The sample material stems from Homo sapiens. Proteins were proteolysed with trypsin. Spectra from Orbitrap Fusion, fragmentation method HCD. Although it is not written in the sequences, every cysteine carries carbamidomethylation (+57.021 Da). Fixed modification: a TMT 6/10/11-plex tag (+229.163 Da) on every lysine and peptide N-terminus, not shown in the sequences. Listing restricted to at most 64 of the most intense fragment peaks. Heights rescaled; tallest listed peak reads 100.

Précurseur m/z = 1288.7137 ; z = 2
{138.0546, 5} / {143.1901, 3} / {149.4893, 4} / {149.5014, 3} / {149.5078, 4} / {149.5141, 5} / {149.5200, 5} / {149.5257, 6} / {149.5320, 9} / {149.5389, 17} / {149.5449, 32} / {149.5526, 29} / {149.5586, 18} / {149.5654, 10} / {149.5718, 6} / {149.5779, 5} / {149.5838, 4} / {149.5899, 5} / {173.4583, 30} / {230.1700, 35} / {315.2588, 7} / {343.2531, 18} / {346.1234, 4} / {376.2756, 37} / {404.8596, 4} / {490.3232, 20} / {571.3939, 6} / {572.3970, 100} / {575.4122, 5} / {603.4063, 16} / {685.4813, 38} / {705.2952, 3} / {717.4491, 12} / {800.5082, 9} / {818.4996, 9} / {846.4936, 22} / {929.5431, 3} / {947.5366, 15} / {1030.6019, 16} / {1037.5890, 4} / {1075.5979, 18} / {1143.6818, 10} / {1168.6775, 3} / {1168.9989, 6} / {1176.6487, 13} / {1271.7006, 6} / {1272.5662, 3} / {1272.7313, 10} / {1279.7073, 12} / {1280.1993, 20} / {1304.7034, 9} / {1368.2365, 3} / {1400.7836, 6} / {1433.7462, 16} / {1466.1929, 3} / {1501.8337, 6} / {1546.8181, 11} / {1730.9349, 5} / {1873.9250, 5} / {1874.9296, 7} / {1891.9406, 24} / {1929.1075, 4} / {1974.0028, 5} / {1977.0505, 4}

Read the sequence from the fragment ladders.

Converting the precursor at m/z 1288.7137 (2+) to neutral mass gives 2575.413 Da.

y series, C-terminal end first, starting from the mass of water plus a proton (19.018):
y1 376.2756: +357.2578 = K(+229.16)
y3 572.3970: +196.1214 = maybe P + V; order not shown
y4 685.4813: +113.0843 = L/I
y5 800.5082: +115.0269 = D
y6 929.5431: +129.0349 = E
y7 1030.6019: +101.0588 = T
y8 1143.6818: +113.0799 = L/I
y9 1272.7313: +129.0495 = E
y10 1400.7836: +128.0523 = Q
y11 1501.8337: +101.0501 = T
y13 1730.9349: +229.1012 = maybe Q + T; order not shown
Last y ion to whole peptide (MH+): 845.49 = residues left unassigned

Take a proton (1.007) as the start and read the b series from the N-terminus:
b1 343.2531: +342.2458 = L/I with the terminal +229.16
b2 490.3232: +147.0701 = F
b3 603.4063: +113.0831 = L/I
b4 717.4491: +114.0428 = N
b5 846.4936: +129.0445 = E
b6 947.5366: +101.0430 = T
b7 1075.5979: +128.0613 = Q
b8 1176.6487: +101.0508 = T
b9 1304.7034: +128.0547 = Q
b10 1433.7462: +129.0428 = E
b11 1546.8181: +113.0719 = L/I
b(n) 1891.9406: +345.1225 = residues left unassigned

Reading, N- to C-terminus: LFLNETQTQELTEDL{196.1214}K (unresolved stretches are given as masses). Leu and Ile weigh the same, so both are written L.

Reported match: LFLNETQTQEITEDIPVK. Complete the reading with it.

196.1214 = PV (calculated 196.121)
Calculated mass 2575.415 Da; observed 2575.413 Da.

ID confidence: 99%
Assigned peaks: y3 at 572.40, y4 at 685.48, y1 at 376.28, intact tag at 230.17, b14 at 1891.94, b5 at 846.49, parent-NH3 2+ at 1280.20, b2 at 490.32, b7 at 1075.60, b1 at 343.25, b10 at 1433.75, b3 at 603.41, y7 at 1030.60, b6 at 947.54, b8 at 1176.65, b4 at 717.45, parent-H2O 2+ at 1279.71, b11 at 1546.82, y8 at 1143.68, y9 at 1272.73, b9 at 1304.70, y5 at 800.51, a5 at 818.50, a1 at 315.26, b14-NH3 at 1874.93, y11 at 1501.83, y10 at 1400.78, y13 at 1730.93, b14-H2O at 1873.93, a3 at 575.41, int. TED at 346.12, y6 at 929.54